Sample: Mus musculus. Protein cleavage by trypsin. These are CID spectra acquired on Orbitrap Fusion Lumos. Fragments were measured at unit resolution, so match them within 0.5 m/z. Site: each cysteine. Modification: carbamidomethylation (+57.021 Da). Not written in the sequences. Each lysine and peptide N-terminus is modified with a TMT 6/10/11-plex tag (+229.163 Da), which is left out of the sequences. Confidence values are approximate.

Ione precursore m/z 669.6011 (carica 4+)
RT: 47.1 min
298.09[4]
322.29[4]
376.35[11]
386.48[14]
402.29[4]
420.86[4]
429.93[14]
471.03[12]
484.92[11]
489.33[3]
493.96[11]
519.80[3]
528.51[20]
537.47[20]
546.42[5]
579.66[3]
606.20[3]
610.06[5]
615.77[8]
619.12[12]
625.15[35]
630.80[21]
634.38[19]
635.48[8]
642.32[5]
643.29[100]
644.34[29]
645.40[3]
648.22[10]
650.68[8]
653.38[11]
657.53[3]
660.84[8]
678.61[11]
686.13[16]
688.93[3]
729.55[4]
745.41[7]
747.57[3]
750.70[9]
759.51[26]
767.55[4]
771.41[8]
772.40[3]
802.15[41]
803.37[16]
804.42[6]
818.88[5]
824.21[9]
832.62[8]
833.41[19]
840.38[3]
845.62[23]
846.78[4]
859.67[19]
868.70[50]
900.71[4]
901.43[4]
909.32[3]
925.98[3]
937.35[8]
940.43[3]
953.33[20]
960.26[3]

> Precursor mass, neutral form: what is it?
2674.375 Da, the result of (m/z minus 1.00728) times 4.

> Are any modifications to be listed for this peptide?
No modification to report.

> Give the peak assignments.
* 376.35 = y1 +K
* 489.33 = y2 +I
* 546.42 = y3 +G
* 643.29 = y4 +P
* 940.43 = y6 +HC
* 653.38 = y9++ +FFA
* 688.93 = y10++ +A
* 802.15 = y12++ +PE
* 845.62 = y13++ +S
* 909.32 = y14++ +Q
* 953.33 = y15++ +S
* 634.38 = b4
* 771.41 = b5 +H
* 386.48 = b5++
* 429.93 = b6++ +S
* 493.96 = b7++ +Q
* 537.47 = b8++ +S
* 650.68 = b10++ +PE
* 686.13 = b11++ +A
* 759.51 = b12++ +F
* 868.70 = b14++ +FA
* 937.35 = b15++ +H
* 625.15 = b15+++
* 840.38 = b6-H2O
* 635.48 = b4 isotope
* 644.34 = y4 isotope
* 772.40 = b5 isotope

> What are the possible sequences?
GALYHSQSPEAFFAHCPGIK
Match probability: 99%
Lower-ranked matches: n/a

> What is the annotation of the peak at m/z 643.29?
The signal at m/z 643.29 is annotated y4: the last 4 residues (PGIK), charge 1+.

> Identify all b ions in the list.
b4, b5, b6, b7, b8, b10, b11, b12, b14 and b15.

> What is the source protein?
2-oxoisovalerate dehydrogenase subunit beta, mitochondrial (Bckdhb, Q6P3A8), residues 190 to 209.

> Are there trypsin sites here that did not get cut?
It has none.